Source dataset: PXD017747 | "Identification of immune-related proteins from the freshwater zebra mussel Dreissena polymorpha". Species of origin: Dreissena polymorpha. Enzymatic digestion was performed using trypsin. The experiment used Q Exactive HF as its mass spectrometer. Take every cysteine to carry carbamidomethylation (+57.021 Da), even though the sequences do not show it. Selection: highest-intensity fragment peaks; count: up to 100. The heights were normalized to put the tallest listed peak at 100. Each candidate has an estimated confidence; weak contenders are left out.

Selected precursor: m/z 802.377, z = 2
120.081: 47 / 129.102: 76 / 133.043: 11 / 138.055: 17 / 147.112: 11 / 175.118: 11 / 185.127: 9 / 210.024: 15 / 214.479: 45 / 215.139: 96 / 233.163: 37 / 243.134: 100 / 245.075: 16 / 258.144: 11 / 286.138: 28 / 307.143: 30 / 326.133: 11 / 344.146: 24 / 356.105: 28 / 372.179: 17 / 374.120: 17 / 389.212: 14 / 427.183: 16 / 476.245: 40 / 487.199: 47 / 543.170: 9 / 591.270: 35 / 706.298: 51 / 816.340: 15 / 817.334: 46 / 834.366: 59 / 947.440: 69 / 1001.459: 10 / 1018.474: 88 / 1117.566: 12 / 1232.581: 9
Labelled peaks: 147.11 [y1 +K]; 389.21 [y3 +NQ]; 476.25 [y4 +S]; 591.27 [y5 +D]; 706.30 [y6 +D]; 834.37 [y7 +Q]; 947.44 [y8 +I]; 1018.47 [y9 +A]; 1232.58 [y11 +DV]; 243.13 [b2 +LE]; 372.18 [b3 +E]; 487.20 [b4 +D]; 129.10 [y1-H2O]; 258.14 [y2-NH3]; 816.34 [y7-H2O]; 817.33 [y7-NH3]; 1001.46 [y9-NH3]; 215.14 [a2]; 185.13 [int(AI)]; 245.08 [int(ED)]; 286.14 [int(DVA)]; 326.13 [int(EDV-H2O)]; 344.15 [int(EDV)]; 356.11 [int(EED-H2O)]; 374.12 [int(EED)]
Proposed peptide: LEEDVAIQDDSNQK
ID confidence: near certain, 99%
Molecular formula: C65H106N18O29
Calculated monoisotopic mass: 1602.7373 Da
Explained intensity: 79%
Bond coverage: 11 of 13
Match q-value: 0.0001
Order not fixed by the main ion series: L1-E2, N12-Q13